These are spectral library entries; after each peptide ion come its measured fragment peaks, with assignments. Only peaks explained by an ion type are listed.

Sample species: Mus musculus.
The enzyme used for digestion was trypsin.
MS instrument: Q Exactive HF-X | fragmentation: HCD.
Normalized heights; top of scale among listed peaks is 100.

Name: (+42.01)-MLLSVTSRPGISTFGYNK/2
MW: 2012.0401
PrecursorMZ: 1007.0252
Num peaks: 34
147.11 16 y1
244.13 13 y2-NH3
261.16 49 y2
287.14 100 b2
400.23 37 b3
424.22 11 y3
469.25 37 b4-H2O
481.24 33 y4
487.26 18 b4
568.32 16 b5-H2O
628.31 17 y5
729.35 12 y6
807.42 13 y15²⁺
816.39 22 y7
863.96 16 y16²⁺
920.50 14 y17²⁺
930.51 59 b8
998.01 13 precursor-H2O²⁺
998.52 52 precursor-NH3²⁺
1083.54 38 y10
1197.67 18 b11
1284.68 10 b12
1326.68 22 y12
1385.75 15 b13
1410.70 14 y13-NH3
1427.73 40 y13
1526.79 21 y14
1532.83 18 b14
1589.84 19 b15
1596.79 11 y15-NH3
1613.83 50 y15
1726.91 16 y16
1752.90 19 b16
1866.95 13 b17
Certainty: very strong